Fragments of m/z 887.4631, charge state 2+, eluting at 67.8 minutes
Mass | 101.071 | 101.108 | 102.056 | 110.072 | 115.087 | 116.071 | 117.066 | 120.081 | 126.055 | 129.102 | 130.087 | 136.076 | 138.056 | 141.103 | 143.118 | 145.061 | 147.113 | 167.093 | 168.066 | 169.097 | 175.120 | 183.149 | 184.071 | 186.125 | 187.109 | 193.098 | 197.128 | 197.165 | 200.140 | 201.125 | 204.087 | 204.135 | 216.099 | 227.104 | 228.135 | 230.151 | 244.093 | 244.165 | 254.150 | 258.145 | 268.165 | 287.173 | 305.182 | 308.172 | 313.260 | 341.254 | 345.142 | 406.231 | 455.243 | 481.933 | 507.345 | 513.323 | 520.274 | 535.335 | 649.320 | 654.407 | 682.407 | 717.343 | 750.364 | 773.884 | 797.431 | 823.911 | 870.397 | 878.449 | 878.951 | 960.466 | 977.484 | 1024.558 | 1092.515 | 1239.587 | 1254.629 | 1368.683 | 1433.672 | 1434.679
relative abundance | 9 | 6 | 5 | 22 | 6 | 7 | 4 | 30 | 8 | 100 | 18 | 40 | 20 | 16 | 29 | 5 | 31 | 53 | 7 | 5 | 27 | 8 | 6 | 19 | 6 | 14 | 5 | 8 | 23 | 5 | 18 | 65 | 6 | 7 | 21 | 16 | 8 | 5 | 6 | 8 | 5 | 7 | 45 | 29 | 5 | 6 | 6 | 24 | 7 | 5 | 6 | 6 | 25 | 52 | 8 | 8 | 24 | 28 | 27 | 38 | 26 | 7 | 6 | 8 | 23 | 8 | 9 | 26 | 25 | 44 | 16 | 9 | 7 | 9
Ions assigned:
Imm-Q: 101.071
a1: 101.108
Imm-E: 102.056
Imm-H: 110.072
Imm-F: 120.081
y1-H2O: 129.102
y1-NH3: 130.087
y1: 147.113
y2-H2O: 186.125
y2-NH3: 187.109
internal QV-CO: 200.140
internal VT: 201.125
y2: 204.135
internal NT: 216.099
internal QV: 228.135
internal DQ: 244.093
y3-H2O: 287.173
y3: 305.182
internal LH(+57.02): 308.172
a3: 313.260
b3: 341.254
internal TEN: 345.142
y4: 406.231
internal LH(+57.02)F: 455.243
a4: 507.345
y5: 520.274
b4: 535.335
y6: 649.320
a5: 654.407
b5: 682.407
y12 2+: 717.343
y7: 750.364
y13 2+: 773.884
b6: 797.431
precursor-H2O 2+: 878.449
precursor-NH3 2+: 878.951
y9-NH3: 960.466
y9: 977.484
b8: 1024.558
y10: 1092.515
y11: 1239.587
b10: 1254.629
b11: 1368.683
y12: 1433.672
y12 isotope: 1434.679
Best hit: KVLH(+57.02)FDQVTENTTGK
Match confidence: 0.90
Competing matches: n/a
Modified residues: carbamidomethylation on H4 | Precursor error: +3.3 ppm | Intensity explained: 72% | Protein match: Serpin B3 (SERPINB3, P29508) | Residues: 55-69 | Organism: Homo sapiens | Observed mass: 1772.912 Da | Order not shown by the fragments: K1-V2, Q7-V8

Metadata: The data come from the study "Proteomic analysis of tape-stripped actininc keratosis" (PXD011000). Species sampled: Homo sapiens. Sample conditions: material: skin stratum corneum (tape strip); clinical group: actinic keratosis lesion. Cleavage enzyme: trypsin. Mass spectrometer: Q Exactive. Fragmentation method: HCD.